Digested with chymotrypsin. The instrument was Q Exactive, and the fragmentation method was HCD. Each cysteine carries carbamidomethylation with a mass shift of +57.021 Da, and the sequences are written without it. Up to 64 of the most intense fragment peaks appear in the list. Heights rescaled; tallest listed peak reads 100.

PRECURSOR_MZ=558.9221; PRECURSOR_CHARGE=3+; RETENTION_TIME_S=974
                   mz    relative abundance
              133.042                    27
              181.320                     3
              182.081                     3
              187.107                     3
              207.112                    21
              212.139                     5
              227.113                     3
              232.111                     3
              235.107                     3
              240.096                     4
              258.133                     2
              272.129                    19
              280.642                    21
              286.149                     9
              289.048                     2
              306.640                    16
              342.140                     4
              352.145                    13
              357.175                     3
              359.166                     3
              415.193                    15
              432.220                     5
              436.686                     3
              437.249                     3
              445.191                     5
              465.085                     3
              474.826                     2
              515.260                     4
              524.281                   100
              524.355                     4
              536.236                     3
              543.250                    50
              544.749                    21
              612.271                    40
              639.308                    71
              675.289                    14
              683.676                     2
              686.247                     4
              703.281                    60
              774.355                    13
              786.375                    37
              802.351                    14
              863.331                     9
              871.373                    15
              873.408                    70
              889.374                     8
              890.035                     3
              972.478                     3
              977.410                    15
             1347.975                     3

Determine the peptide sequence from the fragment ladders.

The precursor appears at m/z 558.9221 with charge 3+; its neutral mass is 1673.744 Da.

Beginning at water plus a proton (19.018), read the y ions from the C-terminus:
y1 182.081: +163.063 = Y
y3 437.249: +255.168 = a gap (could be R + V, in either order)
y4 524.281: +87.032 = S
y5 639.308: +115.027 = a mass that would fit D
y6 786.375: +147.067 = F
y7 873.408: +87.033 = S
y8 972.478: +99.070 = V
Beyond the last y ion, up to the whole peptide (MH+): 702.27 = a gap of unknown composition

b ladder (N-terminus first), start = proton (1.007):
b2 286.149: +285.142 = a gap (could be E + R, or V + W, in either order)
b3 415.193: +129.044 = E
b4 543.250: +128.057 = Q
b5 703.281: +160.031 = C(+57.02)
b6 802.351: +99.070 = V
b7 889.374: +87.023 = S

Combined: [285.142 Da]EQCVSF[115.027 Da]S[255.168 Da]Y. These steps give only the mass of each gap.

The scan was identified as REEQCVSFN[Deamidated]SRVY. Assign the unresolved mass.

Gap 285.142 -> RE (285.144)
Gap 115.027 -> N[Deamidated] (115.027)
Gap 255.168 -> RV (255.170)
Whole peptide: calculated 1673.747 Da, measured 1673.744.

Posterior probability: 0.99
Fragment assignments:
133.04,immonium C(cam)
182.08,y1
187.11,int. VS
207.11,int. SF-CO
235.11,int. SF
272.13,b4++
286.15,b2
352.15,b5++
359.17,int. N[Deamidated]SR
415.19,b3
436.69,b7-NH3++
437.25,y3
445.19,b7++
524.28,y4
543.25,b4
639.31,y5
675.29,a5
686.25,b5-NH3
703.28,b5
774.36,a6
786.38,y6
802.35,b6
871.37,b7-H2O
873.41,y7
889.37,b7
972.48,y8